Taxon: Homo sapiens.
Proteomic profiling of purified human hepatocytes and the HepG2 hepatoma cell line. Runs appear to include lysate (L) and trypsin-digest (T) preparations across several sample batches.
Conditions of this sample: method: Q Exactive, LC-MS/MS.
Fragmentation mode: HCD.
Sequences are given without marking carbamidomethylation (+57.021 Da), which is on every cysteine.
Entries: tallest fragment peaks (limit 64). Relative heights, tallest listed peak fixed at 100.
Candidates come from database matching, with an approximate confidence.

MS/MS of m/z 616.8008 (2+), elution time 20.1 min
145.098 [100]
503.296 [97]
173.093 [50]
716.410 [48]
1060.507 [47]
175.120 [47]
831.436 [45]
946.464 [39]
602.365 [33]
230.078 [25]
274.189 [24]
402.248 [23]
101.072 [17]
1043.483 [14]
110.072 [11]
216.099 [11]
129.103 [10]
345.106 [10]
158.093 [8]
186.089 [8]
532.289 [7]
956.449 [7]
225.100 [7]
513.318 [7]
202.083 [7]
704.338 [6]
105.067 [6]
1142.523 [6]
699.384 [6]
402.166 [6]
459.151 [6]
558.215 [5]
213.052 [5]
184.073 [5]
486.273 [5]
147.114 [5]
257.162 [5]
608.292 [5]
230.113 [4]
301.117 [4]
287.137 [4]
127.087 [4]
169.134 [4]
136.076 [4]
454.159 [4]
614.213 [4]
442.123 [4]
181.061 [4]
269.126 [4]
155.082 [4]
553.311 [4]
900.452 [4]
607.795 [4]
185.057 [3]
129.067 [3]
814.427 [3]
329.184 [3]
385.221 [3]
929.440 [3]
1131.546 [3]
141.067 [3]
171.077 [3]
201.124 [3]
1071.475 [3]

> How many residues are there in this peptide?
Its length is 11 residues.

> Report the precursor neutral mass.
Neutral mass: 1231.587 Da; formula: (m/z − 1.00728) × 2.

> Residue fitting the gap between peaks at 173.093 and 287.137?
The residue matching the gap of 114.044 is asparagine (N), residue mass 114.043.

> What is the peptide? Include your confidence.
TANDDNVTQVR 99%

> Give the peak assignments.
101.072: imm Q | 145.098: a2 | 155.082: b2-18 | 158.093: y1-17 | 173.093: b2 | 175.120: y1 | 186.089: internal AN | 201.124: internal VT | 202.083: internal ND-28 | 230.078: internal ND | 230.113: internal TQ | 257.162: y2-17 | 269.126: b3-18 | 274.189: y2 | 287.137: b3 | 301.117: internal AND | 329.184: internal VTQ | 345.106: internal NDD | 385.221: y3-17 | 402.166: b4 | 402.248: y3 | 459.151: internal NDDN | 486.273: y4-17 | 503.296: y4 | 602.365: y5 | 607.795: p-18^2 | 608.292: p-17^2 | 614.213: b6-17 | 699.384: y6-17 | 716.410: y6 | 831.436: y7 | 929.440: y8-17 | 946.464: y8 | 1043.483: y9-17 | 1060.507: y9 | 1131.546: y10

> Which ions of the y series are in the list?
y1, y2, y3, y4, y5, y6, y7, y8, y9 and y10.

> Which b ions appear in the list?
b2, b3 and b4.

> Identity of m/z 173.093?
That peak, m/z 173.093, is b2: the first 2 residues (TA), charge 1+.